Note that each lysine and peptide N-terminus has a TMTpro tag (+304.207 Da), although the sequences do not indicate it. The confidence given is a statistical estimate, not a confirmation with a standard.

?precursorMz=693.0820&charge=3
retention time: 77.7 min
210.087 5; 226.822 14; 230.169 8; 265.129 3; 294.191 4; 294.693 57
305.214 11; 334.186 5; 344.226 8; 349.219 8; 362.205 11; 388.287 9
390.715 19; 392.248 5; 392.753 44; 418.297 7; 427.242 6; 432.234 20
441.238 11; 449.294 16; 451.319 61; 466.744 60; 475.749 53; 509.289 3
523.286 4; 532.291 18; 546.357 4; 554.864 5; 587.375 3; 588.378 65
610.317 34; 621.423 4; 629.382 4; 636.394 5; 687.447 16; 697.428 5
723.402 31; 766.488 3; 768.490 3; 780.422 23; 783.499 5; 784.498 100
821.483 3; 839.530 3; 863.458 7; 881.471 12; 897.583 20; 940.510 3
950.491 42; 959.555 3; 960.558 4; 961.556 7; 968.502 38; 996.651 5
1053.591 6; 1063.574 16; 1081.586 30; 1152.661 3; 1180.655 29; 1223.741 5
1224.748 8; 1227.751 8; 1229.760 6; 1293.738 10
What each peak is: {"294.693": "y2++", "305.214": "intact tag", "334.186": "internal PVH", "344.226": "y3++", "392.248": "b1", "392.753": "y4++", "449.294": "y5++", "451.319": "y1", "588.378": "y2", "610.317": "b3", "687.447": "y3", "723.402": "b4", "766.488": "y4-H2O", "780.422": "b5", "784.498": "y4", "863.458": "b6-H2O", "881.471": "b6", "897.583": "y5", "940.510": "a7", "950.491": "b7-H2O", "968.502": "b7", "996.651": "y6", "1053.591": "a8", "1063.574": "b8-H2O", "1081.586": "b8", "1152.661": "a9", "1180.655": "b9", "1293.738": "b10"}
Match: SSMLGTSLVLPVHK
Assignment confidence: 99%
PTMs: only the fixed ones
Monoisotopic mass: 2076.2262 Da
Error: -1.0 ppm
Cleavages seen: 12 of 13
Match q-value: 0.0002
Apparently also in the isolation window: LQAFGLK (2+, m/z 692.94): b2 546.357, y3 621.423, y4 768.490, b5 821.483, y5 839.530

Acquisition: The digesting enzyme was trypsin. These spectra were measured on Orbitrap Fusion Lumos.